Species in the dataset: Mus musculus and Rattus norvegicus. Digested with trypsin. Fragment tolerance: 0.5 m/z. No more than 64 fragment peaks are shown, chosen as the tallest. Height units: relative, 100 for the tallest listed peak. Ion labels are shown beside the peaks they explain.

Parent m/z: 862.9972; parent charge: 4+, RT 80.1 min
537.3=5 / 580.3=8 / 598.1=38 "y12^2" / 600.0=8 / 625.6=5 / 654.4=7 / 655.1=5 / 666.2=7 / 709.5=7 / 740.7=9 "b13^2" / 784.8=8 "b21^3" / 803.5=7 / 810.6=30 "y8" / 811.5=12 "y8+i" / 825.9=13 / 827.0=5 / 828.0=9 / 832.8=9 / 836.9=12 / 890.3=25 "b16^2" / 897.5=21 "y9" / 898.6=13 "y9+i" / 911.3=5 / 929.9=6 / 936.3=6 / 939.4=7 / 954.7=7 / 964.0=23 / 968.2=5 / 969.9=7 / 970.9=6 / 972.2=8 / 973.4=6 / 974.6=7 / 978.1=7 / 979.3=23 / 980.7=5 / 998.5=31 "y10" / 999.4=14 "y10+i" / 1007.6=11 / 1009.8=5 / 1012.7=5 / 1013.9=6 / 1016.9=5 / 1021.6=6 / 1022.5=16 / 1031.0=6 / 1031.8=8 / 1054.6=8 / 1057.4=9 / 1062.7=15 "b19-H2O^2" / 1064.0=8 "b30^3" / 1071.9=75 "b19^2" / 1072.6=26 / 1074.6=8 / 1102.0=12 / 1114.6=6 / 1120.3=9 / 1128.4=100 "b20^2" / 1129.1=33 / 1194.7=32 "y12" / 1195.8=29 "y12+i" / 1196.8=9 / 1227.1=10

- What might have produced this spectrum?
  LALHNIKNFFPIAGLEFSELPVTSPLGIAVIK
Chance of being right: 99%

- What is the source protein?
  DmX-like protein 2 (Dmxl2, Q8BPN8, Mus musculus), residues 2513 to 2544 (not unique: other genes encoding it, 1).

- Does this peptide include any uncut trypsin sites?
  1 altogether: after K7.

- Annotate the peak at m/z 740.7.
  That peak, m/z 740.7, is b13^2: the first 13 residues (LALHNIKNFFPIA), charge 2+.

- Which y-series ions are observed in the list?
  y8, y9, y10 and y12.